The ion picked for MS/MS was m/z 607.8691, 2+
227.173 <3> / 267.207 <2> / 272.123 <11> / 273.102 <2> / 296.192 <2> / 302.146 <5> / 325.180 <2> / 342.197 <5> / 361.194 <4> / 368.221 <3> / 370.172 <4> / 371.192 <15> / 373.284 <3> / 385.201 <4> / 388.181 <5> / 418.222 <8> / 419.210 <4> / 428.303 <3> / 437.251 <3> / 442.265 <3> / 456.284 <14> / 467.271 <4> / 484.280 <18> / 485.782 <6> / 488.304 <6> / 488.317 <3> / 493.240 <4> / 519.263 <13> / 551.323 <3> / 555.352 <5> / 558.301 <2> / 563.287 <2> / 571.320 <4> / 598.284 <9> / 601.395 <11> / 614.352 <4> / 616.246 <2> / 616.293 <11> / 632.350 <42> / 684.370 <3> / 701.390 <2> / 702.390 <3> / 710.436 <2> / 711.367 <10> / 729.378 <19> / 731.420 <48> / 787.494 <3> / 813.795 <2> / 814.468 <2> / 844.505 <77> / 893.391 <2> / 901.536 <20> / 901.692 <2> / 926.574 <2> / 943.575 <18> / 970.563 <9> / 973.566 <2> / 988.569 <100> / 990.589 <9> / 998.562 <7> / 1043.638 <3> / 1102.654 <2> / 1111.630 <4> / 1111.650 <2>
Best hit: LLSGGSVLDIIK
Conf.: secure, 99%
Modified residues: none
Monoisotopic mass: 1213.7282 Da
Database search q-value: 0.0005
Neutral mass: 1213.724 Da
Stretches of unproven order: S6-V7, I10-K12
Peak assignments:
- b2, 227.173
- b3-H2O, 296.192
- y3, 373.284
- y9-H2O 2+, 442.265
- y10-H2O 2+, 485.782
- y4, 488.304
- y11 2+, 551.323
- y5, 601.395
- b7, 614.352
- y7, 787.494
- y8, 844.505
- y9, 901.536
- y10-H2O, 970.563
- y10, 988.569

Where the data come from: Taxon: Homo sapiens. Cleavage enzyme: trypsin. Instrument | timsTOF Pro. Charge deconvolution was applied to those fragments whose charge was readable.